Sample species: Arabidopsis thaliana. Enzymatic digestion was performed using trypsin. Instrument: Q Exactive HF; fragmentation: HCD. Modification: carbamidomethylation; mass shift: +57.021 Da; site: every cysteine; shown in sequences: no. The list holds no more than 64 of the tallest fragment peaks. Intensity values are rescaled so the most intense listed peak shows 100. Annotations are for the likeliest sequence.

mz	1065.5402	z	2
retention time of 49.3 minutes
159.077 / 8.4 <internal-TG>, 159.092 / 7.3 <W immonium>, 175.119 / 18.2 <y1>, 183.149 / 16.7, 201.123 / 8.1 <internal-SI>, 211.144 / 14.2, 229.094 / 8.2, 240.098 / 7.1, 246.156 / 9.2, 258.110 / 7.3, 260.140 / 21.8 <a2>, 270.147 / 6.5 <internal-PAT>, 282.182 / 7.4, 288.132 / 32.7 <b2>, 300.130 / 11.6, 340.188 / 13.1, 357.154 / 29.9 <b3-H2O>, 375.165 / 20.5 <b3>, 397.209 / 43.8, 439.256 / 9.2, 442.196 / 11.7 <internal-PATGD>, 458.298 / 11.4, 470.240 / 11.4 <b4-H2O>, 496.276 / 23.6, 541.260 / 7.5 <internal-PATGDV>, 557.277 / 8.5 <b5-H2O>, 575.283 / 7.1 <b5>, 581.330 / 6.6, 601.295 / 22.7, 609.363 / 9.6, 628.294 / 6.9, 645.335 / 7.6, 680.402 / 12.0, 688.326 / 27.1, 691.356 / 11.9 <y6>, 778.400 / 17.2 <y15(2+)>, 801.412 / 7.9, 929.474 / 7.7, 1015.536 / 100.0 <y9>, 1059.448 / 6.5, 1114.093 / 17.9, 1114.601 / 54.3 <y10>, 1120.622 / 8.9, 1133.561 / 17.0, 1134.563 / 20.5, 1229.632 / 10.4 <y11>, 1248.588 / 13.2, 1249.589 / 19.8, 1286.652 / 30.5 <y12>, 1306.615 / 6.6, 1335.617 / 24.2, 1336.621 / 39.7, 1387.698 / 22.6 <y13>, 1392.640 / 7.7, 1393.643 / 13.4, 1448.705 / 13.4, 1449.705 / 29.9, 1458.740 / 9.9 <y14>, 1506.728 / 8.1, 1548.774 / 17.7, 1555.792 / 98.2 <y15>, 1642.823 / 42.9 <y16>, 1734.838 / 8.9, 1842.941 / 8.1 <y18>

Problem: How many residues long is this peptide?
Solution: It contains 20 residues.

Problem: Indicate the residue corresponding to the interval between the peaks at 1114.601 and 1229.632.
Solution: Here the gap is 115.031, a match for aspartate (D) with its residue mass of 115.027.

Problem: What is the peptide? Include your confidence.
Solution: TWSISPATGDVPNLSCLGVR
Match probability: 99%
Also possible: -

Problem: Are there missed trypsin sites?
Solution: None.

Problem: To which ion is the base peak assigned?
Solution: The peak at m/z 1015.536 is assigned to y9, which represents the last 9 residues (PNLSCLGVR), charge 1+.

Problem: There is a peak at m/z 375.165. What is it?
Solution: Identity of m/z 375.165: b3 - the first 3 residues (TWS), charge 1+.

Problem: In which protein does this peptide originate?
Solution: Thiohydroximate-O-sulfate sulfur/sulfate-lyase (nitrile-forming) NSP2 (NSP2, O49326), residues 205 to 224 (not unique: other genes encoding it, 2).